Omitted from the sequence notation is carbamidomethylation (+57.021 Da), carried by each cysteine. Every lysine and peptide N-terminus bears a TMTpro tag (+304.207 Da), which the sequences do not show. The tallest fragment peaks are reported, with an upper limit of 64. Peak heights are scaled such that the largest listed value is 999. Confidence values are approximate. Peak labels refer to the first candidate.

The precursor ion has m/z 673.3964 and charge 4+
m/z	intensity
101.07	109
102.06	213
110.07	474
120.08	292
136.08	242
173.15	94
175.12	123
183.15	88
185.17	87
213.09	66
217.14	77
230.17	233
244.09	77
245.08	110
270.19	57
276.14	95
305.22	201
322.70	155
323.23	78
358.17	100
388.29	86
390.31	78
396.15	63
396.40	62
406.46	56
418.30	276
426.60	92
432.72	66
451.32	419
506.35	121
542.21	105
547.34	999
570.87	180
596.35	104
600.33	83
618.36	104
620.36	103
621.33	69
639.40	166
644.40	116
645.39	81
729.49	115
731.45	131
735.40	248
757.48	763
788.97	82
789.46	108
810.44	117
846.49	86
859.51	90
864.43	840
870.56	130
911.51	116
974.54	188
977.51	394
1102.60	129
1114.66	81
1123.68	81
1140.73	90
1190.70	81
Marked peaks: y1 +K at 451.32, y3^2 +QK at 506.35, y4 +E at 1140.73, y4^2 at 570.87, y5^2 +H at 639.40, y5^3 at 426.60, y8^2 +AVE at 788.97, y9^2 +D at 846.49, b1 +L at 418.30, b2 +E at 547.34, b3 +P at 644.40, b4 +I at 757.48, b5 +I at 870.56, a1 at 390.31, internal ED at 245.08, internal EHE at 396.15, Q immonium at 101.07, E immonium at 102.06, H immonium at 110.07, intact tag at 305.22
Possible sequences:
1. LEPIIEDAVEHEQKK (99%)
Elemental formula: C102[13C]21H203N23[15N]6O36 | Calculated monoisotopic mass: 2689.5472 Da | Mass error: +3.4 ppm | Backbone bonds with an ion: 11 of 14 | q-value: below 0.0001 | Species: Mus musculus | Precursor neutral mass: 2689.556 Da | Order taken from the database: A8-E10, Q13-K14

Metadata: Species: Mus musculus. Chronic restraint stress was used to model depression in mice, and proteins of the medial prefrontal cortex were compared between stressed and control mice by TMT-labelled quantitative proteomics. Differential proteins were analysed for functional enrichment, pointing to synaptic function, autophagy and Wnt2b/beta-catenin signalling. Conditions of this sample: material: medial prefrontal cortex. Cleaved with trypsin. Note that the instrument was Orbitrap Fusion Lumos.